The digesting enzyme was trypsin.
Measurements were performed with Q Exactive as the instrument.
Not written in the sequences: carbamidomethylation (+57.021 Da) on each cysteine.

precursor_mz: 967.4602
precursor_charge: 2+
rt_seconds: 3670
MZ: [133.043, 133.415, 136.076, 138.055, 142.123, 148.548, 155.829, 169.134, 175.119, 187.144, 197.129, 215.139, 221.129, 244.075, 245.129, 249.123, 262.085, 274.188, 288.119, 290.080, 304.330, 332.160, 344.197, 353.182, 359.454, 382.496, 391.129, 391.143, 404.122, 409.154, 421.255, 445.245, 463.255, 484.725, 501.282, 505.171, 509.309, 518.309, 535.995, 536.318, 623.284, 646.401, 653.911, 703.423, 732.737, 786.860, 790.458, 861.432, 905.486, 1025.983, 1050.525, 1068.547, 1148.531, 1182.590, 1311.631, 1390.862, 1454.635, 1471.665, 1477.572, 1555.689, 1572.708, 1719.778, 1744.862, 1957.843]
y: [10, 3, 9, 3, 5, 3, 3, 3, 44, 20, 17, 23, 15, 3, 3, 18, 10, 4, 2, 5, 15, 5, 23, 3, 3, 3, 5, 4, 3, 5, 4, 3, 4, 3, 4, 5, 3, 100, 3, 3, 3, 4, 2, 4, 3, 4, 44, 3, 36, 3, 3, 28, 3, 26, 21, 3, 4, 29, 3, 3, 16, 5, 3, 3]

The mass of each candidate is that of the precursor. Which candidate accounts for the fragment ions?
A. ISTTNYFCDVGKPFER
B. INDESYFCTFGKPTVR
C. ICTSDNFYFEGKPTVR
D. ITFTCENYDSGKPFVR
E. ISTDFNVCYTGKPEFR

D, which is ITFTCENYDSGKPFVR. Matched b and y ions by option: 1 for A, 2 for B, 2 for C, 18 for D and 1 for E.

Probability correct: 99%
Peak assignments: 133.043 -> Imm-C(cam), 136.076 -> Imm-Y, 175.119 -> y1+, 187.144 -> a2+, 197.129 -> b2-H2O+, 215.139 -> b2+, 221.129 -> TF-CO internal, 244.075 -> TC-H2O internal, 245.129 -> PF internal, 249.123 -> TF internal, 262.085 -> TC internal, 274.188 -> y2+, 290.080 -> CE internal, 344.197 -> b3-H2O+, 391.129 -> TCE internal, 391.143 -> FTC-H2O internal, 404.122 -> CEN internal, 409.154 -> FTC internal, 421.255 -> y3+, 445.245 -> b4-H2O+, 463.255 -> b4+, 501.282 -> y4-NH3+, 505.171 -> TCEN internal, 518.309 -> y4+, 623.284 -> b5+, 646.401 -> y5+, 703.423 -> y6+, 786.860 -> y13++, 790.458 -> y7+, 905.486 -> y8+, 1068.547 -> y9+, 1182.590 -> y10+, 1311.631 -> y11+, 1454.635 -> y12-NH3+, 1471.665 -> y12+, 1555.689 -> y13-NH3+, 1572.708 -> y13+, 1719.778 -> y14+